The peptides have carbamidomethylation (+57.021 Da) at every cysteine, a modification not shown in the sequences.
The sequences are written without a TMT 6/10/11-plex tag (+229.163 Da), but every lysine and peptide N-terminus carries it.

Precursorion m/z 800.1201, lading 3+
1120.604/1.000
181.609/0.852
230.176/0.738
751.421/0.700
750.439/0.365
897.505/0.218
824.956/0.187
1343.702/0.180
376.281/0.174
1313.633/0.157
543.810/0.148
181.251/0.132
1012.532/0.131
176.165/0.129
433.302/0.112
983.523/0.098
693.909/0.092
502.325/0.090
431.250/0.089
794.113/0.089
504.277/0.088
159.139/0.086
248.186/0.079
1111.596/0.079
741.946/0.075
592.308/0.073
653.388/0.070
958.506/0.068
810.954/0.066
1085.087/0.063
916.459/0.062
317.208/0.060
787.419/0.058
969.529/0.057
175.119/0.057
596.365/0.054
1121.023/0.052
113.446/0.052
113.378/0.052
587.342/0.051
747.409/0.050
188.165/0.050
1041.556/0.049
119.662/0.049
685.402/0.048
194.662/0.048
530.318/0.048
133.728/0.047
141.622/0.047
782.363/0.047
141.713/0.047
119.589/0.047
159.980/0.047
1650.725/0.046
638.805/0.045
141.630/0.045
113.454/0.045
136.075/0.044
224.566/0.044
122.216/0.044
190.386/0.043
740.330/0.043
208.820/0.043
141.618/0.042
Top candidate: SGGVGAEELKDFPGYGK
Reliability: 0.99
Mods: only the fixed ones
Theoretical neutral mass: 2397.3149 Da
Precursor error: +9.8 ppm
Specificity: one end was not made by the enzyme
Identified fragments:
1120.604/1.000 <none>
181.609/0.852 <none>
230.176/0.738 <none>
751.421/0.700 <b_11(2+)>
750.439/0.365 <y_5>
897.505/0.218 <y_6>
824.956/0.187 <b_12(2+)>
1343.702/0.180 <none>
376.281/0.174 <y_1>
1313.633/0.157 <none>
543.810/0.148 <none>
181.251/0.132 <none>
1012.532/0.131 <y_7>
176.165/0.129 <none>
433.302/0.112 <y_2>
983.523/0.098 <b_15(2+)>
693.909/0.092 <b_10(2+)>
502.325/0.090 <a_4>
431.250/0.089 <b_3>
794.113/0.089 <precursor-H2O(3+)>
504.277/0.088 <none>
159.139/0.086 <none>
248.186/0.079 <none>
1111.596/0.079 <none>
741.946/0.075 <y_9(2+)>
592.308/0.073 <none>
653.388/0.070 <y_4>
958.506/0.068 <none>
810.954/0.066 <none>
1085.087/0.063 <none>
916.459/0.062 <b_8>
317.208/0.060 <b_1>
787.419/0.058 <b_7>
969.529/0.057 <none>
175.119/0.057 <none>
596.365/0.054 <y_3>
1121.023/0.052 <none>
113.446/0.052 <none>
113.378/0.052 <none>
587.342/0.051 <b_5>
747.409/0.050 <none>
188.165/0.050 <none>
1041.556/0.049 <y_16(2+)>
119.662/0.049 <none>
685.402/0.048 <y_8(2+)>
194.662/0.048 <none>
530.318/0.048 <b_4>
133.728/0.047 <none>
141.622/0.047 <none>
782.363/0.047 <none>
141.713/0.047 <none>
119.589/0.047 <none>
159.980/0.047 <none>
1650.725/0.046 <none>
638.805/0.045 <none>
141.630/0.045 <none>
113.454/0.045 <none>
136.075/0.044 <Imm-Y>
224.566/0.044 <none>
122.216/0.044 <none>
190.386/0.043 <none>
740.330/0.043 <none>
208.820/0.043 <none>
141.618/0.042 <none>

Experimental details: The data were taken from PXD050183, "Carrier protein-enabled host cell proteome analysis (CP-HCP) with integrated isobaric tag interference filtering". Species: Escherichia coli. Sample conditions: strain: DH5-alpha; material: cell lysate digest; medium: LB broth. The enzyme used for digestion was trypsin. Run on Orbitrap Fusion, fragmented with HCD.